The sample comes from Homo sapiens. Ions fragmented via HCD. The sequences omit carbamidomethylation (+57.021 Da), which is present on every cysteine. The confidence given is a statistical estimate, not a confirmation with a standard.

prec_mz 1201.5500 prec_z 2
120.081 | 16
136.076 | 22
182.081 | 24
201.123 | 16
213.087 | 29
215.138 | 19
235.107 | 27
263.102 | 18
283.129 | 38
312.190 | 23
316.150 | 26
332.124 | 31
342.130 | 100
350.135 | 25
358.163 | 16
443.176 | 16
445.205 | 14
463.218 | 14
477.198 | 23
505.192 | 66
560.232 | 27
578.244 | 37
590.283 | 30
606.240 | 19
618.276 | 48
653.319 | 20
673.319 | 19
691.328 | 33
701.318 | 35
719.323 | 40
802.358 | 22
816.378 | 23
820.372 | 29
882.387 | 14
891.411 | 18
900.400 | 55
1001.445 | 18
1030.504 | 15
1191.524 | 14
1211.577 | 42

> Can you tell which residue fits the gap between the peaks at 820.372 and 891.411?
Taking the difference yields 71.039, in agreement with alanine (A), residue mass 71.037.

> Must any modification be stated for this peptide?
No, nothing to report.

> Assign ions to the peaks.
- y1 +Y, 182.081
- y2 +T, 283.129
- y7, 900.400
- y8 +T, 1001.445
- y10 +PL, 1211.577
- b2 +DF, 263.102
- b3 +S, 350.135
- b4 +L, 463.218
- b5 +D, 578.244
- b6 +L, 691.328
- b7 +E, 820.372
- b8 +A, 891.411
- b11 +DGQ, 1191.524
- y7-H2O, 882.387
- b3-H2O, 332.124
- b4-H2O, 445.205
- b5-H2O, 560.232
- b6-H2O, 673.319
- b7-H2O, 802.358
- a2, 235.107
- SL internal, 201.123
- PD internal, 213.087
- LT internal, 215.138
- PLT internal, 312.190
- SLD internal, 316.150
- PDE internal, 342.130
- DLE internal, 358.163
- TPDE internal, 443.176
- PDEY internal, 505.192
- PDEYL internal, 618.276
- PDEYLT internal, 719.323
- immonium F, 120.081
- immonium Y, 136.076

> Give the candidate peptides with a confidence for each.
  DFSLDLEADGQPLTPDEYLTY, 99%

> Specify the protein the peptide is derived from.
Guanylate-binding protein 1 (GBP1, P32455), residues 184 to 204.

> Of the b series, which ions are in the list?
b2, b3, b4, b5, b6, b7, b8 and b11.